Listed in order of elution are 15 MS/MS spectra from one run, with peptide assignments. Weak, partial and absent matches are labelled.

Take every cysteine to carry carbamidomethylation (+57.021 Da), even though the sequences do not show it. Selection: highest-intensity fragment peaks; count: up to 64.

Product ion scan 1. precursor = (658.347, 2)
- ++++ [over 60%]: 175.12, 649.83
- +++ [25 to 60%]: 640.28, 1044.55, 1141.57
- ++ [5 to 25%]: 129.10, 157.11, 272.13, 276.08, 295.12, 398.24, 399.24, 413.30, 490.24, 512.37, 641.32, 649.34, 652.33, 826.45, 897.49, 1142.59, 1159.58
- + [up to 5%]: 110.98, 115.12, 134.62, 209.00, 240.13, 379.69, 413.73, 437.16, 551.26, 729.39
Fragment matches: 175.12 (y1) | 729.39 (y6) | 826.45 (y7) | 413.73 (y7++) | 897.49 (y8) | 1044.55 (y9) | 1159.58 (y10) | 272.13 (b2) | 490.24 (b4) | 1141.57 (b10) | 157.11 (y1-H2O) | 649.34 (precursor-H2O++) | 649.83 (precursor-NH3++)
Candidates:
- RDFAPP(ox)GQQKR (0.60)
- other (0.40)

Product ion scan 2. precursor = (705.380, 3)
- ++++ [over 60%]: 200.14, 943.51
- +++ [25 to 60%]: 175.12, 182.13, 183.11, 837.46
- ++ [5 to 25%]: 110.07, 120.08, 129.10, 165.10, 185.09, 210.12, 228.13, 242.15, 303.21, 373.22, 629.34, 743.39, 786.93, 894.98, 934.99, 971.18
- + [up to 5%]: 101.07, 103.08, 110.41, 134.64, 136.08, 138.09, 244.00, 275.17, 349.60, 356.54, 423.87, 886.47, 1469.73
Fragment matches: 175.12 (y1) | 303.21 (y2) | 786.93 (y13++) | 837.46 (y14++) | 894.98 (y15++) | 943.51 (y16++) | 629.34 (y16+++) | 228.13 (b2) | 1469.73 (b13) | 886.47 (y15-NH3++) | 934.99 (y16-NH3++) | 210.12 (b2-H2O) | 101.07 (a1) | 200.14 (a2)
Candidates:
- QVPDTSVQETDRILVEKR isolated at M+1 (0.90)
Molecular formula: C89H153N27O32; Protein's organism: Homo sapiens

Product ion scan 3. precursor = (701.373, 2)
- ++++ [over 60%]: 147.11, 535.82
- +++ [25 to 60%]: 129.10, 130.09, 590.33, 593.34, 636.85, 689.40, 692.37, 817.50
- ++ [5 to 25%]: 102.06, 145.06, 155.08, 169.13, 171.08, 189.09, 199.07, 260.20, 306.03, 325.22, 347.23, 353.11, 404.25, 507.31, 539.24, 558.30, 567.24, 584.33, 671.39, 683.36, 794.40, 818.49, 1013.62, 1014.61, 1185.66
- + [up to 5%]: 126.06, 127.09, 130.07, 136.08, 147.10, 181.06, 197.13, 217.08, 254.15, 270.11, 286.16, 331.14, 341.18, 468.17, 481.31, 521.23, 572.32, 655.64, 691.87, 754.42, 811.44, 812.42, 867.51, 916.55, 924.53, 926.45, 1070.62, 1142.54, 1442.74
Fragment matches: 147.11 (y1) | 260.20 (y2) | 347.23 (y3) | 404.25 (y4) | 590.33 (y5) | 689.40 (y6) | 817.50 (y7) | 1013.62 (y9) | 507.31 (y9++) | 535.82 (y10++) | 1185.66 (y11) | 593.34 (y11++) | 636.85 (y12++) | 217.08 (b2) | 812.42 (b8) | 1142.54 (b11) | 129.10 (y1-H2O) | 130.09 (y1-NH3) | 572.32 (y5-H2O) | 671.39 (y6-H2O) | 584.33 (y11-H2O++) | 199.07 (b2-H2O) | 468.17 (b5-H2O) | 567.24 (b6-H2O) | 794.40 (b8-H2O) | 102.06 (a1) | 189.09 (a2) | 692.37 (precursor-H2O++) | 127.09 (int(GP-CO)) | 145.06 (int(GS)) | 155.08 (int(GP)) | 169.13 (int(PV-CO)) | 197.13 (int(PV)) | 254.15 (int(GPV)) | 286.16 (int(VW)) | 325.22 (int(PVK)) | 331.14 (int(WGS))
Candidates:
- ESN(deam)GPVKVWGSIK (0.99)
Molecular formula: C63H100N16O20; Protein's organism: Homo sapiens

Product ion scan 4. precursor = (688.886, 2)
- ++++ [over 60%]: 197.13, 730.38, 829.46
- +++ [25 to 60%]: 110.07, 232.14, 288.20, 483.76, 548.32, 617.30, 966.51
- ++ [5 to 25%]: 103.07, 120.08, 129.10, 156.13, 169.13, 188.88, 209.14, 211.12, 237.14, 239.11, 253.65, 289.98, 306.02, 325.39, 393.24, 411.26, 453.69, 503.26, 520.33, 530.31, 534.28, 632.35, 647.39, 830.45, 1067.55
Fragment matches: 232.14 (y2) | 503.26 (y5) | 617.30 (y6) | 730.38 (y7) | 829.46 (y8) | 966.51 (y9) | 483.76 (y9++) | 1067.55 (y10) | 534.28 (y10++) | 197.13 (b2) | 411.26 (b4) | 548.32 (b5) | 647.39 (b6) | 393.24 (b4-H2O) | 530.31 (b5-H2O) | 169.13 (a2) | 237.14 (int(HV)) | 239.11 (int(TH)) | 110.07 (immonium H)
Candidates:
- (+26)-LGITHVLNAAEGR (0.80)
- other (0.20)

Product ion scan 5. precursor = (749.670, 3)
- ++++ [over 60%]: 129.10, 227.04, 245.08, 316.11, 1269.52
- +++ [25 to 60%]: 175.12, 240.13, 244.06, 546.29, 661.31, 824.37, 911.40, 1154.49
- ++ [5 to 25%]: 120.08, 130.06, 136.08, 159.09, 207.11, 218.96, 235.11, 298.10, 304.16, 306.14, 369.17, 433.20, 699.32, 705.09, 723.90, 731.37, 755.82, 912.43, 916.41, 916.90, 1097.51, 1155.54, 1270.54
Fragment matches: 175.12 (y1) | 304.16 (y2) | 433.20 (y3) | 546.29 (y4) | 661.31 (y5) | 824.37 (y6) | 911.40 (y7) | 1154.49 (y9) | 1269.52 (y10) | 699.32 (y11++) | 916.41 (y15++) | 245.08 (b2) | 316.11 (b3) | 298.10 (b3-H2O) | 207.11 (int(SF-CO)) | 235.11 (int(SF)) | 306.14 (int(SFA)) | 120.08 (immonium F) | 136.08 (immonium Y) | 159.09 (immonium W)
Candidates:
- EDAVSFAEKN(deam)GWSYDIEER isolated at M+1 (0.90)
Molecular formula: C98H140N24O37; Protein's organism: Homo sapiens

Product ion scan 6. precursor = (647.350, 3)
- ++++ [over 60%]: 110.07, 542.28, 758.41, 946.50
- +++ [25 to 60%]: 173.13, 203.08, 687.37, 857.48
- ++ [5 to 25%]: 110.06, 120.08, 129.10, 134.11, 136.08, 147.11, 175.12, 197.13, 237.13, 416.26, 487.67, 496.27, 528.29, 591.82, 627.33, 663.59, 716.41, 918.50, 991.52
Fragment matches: 175.12 (y1) | 416.26 (y4) | 687.37 (y7) | 758.41 (y8) | 857.48 (y9) | 716.41 (b6) | 946.50 (b8) | 542.28 (b9++) | 591.82 (b10++) | 627.33 (b11++) | 528.29 (y5-NH3) | 918.50 (a8) | 237.13 (int(HV)) | 110.07 (immonium H) | 120.08 (immonium F)
Candidates:
- (ac)-RFGTVLTEHVAAAELGAR (0.30)
- other (0.70)

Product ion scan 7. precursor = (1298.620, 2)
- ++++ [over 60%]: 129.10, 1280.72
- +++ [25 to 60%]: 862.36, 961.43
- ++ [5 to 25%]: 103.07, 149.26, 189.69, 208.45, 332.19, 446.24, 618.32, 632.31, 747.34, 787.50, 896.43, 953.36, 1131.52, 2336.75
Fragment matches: 332.19 (y3) | 446.24 (y4) | 632.31 (y6) | 862.36 (y8) | 961.43 (y9) | 1131.52 (y11) | 618.32 (b5) | 896.43 (b7) | 129.10 (y1-H2O)
Candidates:
- DVKQFYDQALQQAVVDDDANNAK isolated at M+1 (0.80)
- other (0.20)

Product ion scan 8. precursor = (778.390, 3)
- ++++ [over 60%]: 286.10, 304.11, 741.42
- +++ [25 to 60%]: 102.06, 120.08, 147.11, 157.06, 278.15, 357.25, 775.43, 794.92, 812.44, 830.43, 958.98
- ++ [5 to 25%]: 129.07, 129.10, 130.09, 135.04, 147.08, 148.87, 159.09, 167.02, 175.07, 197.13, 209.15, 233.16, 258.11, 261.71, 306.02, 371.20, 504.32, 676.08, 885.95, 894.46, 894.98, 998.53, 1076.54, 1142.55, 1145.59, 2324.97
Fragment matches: 147.11 (y1) | 278.15 (y2) | 504.32 (y4) | 775.43 (y7) | 794.92 (y14++) | 830.43 (y15++) | 894.46 (y16++) | 958.98 (y17++) | 175.07 (b2) | 304.11 (b3) | 129.10 (y1-H2O) | 130.09 (y1-NH3) | 885.95 (y16-NH3++) | 157.06 (b2-H2O) | 286.10 (b3-H2O) | 147.08 (a2) | 258.11 (int(EQ)) | 102.06 (immonium E)
Candidates:
- SSEIEQAVQSLDRN(deam)GVDLLMK (0.95)
Molecular formula: C97H165N27O37S; Protein's organism: Homo sapiens

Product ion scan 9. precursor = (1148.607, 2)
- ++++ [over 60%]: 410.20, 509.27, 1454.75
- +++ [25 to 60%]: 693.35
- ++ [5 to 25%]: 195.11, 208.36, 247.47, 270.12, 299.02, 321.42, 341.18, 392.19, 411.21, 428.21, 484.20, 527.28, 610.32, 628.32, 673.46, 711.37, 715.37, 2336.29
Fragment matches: 1454.75 (y13) | 341.18 (b3) | 428.21 (b4) | 527.28 (b5) | 628.32 (b6) | 195.11 (b2-H2O) | 410.20 (b4-H2O) | 509.27 (b5-H2O) | 610.32 (b6-H2O) | 711.37 (b7-H2O)
Candidates:
- (ac)-LGQSVTTIPTVGFNVETVTYK (0.40)
- other (0.60)

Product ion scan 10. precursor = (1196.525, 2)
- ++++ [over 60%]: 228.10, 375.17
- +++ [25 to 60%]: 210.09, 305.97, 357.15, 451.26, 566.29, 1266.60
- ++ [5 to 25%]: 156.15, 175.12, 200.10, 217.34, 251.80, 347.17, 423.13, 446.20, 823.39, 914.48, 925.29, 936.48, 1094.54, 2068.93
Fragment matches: 175.12 (y1) | 451.26 (y3) | 566.29 (y4) | 823.39 (y6) | 936.48 (y7) | 1094.54 (y9) | 228.10 (b2) | 375.17 (b3) | 446.20 (b4) | 210.09 (b2-H2O) | 357.15 (b3-H2O) | 200.10 (a2) | 347.17 (a3) | 423.13 (int(CFD))
Candidates:
- (ac)-NAFACFDEEATGTIQEDYLR (0.40)
- other (0.60)

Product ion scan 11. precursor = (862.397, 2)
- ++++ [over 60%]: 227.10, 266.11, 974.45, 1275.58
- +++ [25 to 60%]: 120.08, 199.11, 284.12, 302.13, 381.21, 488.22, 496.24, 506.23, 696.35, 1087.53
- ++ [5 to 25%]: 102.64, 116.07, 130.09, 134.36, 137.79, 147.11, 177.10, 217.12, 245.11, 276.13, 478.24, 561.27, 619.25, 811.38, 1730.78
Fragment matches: 147.11 (y1) | 381.21 (y3) | 496.24 (y4) | 696.35 (y6) | 811.38 (y7) | 974.45 (y8) | 1087.53 (y9) | 1275.58 (y11) | 245.11 (b2) | 302.13 (b3) | 506.23 (b5) | 130.09 (y1-NH3) | 227.10 (b2-H2O) | 284.12 (b3-H2O) | 488.22 (b5-H2O) | 619.25 (b6-H2O) | 116.07 (a1) | 217.12 (a2) | 120.08 (immonium F)
Candidates:
- (ac)-TTGFGMIYDSLDYAK (0.90)
Molecular formula: C78H114N16O26S; Protein's organism: Homo sapiens

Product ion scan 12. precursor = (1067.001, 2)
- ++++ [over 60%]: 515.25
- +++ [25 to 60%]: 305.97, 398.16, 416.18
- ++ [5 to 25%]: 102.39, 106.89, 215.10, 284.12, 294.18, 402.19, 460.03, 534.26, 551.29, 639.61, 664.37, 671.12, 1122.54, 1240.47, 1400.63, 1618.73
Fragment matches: 294.18 (y2) | 551.29 (y4) | 664.37 (y5) | 1122.54 (y9) | 1400.63 (y11) | 1618.73 (y13) | 215.10 (b2) | 416.18 (b4) | 515.25 (b5) | 534.26 (y4-NH3) | 284.12 (b3-H2O) | 398.16 (b4-H2O)
Candidates:
- (ac)-ATSNVFAMFDQSQIQEFK (0.40)
- other (0.60)

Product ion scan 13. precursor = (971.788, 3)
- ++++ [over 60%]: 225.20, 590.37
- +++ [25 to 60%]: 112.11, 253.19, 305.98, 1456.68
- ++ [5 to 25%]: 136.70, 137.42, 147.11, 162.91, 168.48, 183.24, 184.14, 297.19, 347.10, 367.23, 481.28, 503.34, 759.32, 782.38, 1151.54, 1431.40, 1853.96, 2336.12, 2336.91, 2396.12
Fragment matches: 147.11 (y1) | 590.37 (y5) | 1151.54 (y10) | 1456.68 (y13) | 253.19 (b2) | 367.23 (b3) | 481.28 (b4) | 782.38 (b6) | 112.11 (a1) | 225.20 (a2) | 297.19 (int(PAK)) | 347.10 (int(CAD))
Candidates:
- (+26)-LLNNWDVCADMVGTFTDTEDPAKFK (0.40)
- other (0.60)

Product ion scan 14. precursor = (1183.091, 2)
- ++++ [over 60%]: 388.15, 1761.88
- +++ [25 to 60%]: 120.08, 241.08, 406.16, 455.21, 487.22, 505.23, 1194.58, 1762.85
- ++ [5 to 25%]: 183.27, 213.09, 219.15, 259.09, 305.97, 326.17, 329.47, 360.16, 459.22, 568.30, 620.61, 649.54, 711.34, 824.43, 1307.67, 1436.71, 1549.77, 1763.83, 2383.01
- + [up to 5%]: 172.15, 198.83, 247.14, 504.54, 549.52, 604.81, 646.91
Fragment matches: 711.34 (y6) | 824.43 (y7) | 1194.58 (y10) | 1307.67 (y11) | 1436.71 (y12) | 1761.88 (y15) | 259.09 (b2) | 406.16 (b3) | 505.23 (b4) | 241.08 (b2-H2O) | 388.15 (b3-H2O) | 487.22 (b4-H2O) | 213.09 (int(PD)) | 219.15 (int(FV-CO)) | 247.14 (int(FV)) | 326.17 (int(PDL)) | 455.21 (int(PDLE)) | 568.30 (int(PDLEL)) | 120.08 (immonium F)
Candidates:
- (ac)-SEFVVPDLELPSWLTTGNYR (0.40)
- other (0.60)

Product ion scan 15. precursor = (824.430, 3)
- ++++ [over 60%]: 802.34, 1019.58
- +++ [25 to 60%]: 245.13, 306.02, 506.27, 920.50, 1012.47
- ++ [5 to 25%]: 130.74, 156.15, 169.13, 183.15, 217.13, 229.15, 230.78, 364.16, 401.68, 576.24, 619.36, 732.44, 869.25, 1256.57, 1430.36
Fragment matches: 364.16 (y3) | 576.24 (y5) | 802.34 (y7) | 401.68 (y7++) | 1012.47 (y9) | 1256.57 (y11) | 506.27 (b5) | 619.36 (b6) | 732.44 (b7) | 920.50 (b9) | 1019.58 (b10) | 217.13 (int(PF-CO)) | 245.13 (int(PF))
Candidates:
- (ac)-AVVHGILMGVPVPFPIPEPDGCK (0.35)
- other (0.65)

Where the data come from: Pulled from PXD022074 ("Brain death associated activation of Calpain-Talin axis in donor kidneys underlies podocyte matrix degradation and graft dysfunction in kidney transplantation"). The origin of the sample is Homo sapiens. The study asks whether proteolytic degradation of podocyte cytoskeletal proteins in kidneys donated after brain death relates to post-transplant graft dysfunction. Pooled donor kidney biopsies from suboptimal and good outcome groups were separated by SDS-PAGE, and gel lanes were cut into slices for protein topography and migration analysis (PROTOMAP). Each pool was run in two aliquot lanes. Recorded for this sample: run type: fraction series; material: kidney cortex biopsy, pooled; fraction: gel slice 21. Enzymatic digestion was performed using trypsin. Recorded on Q Exactive HF.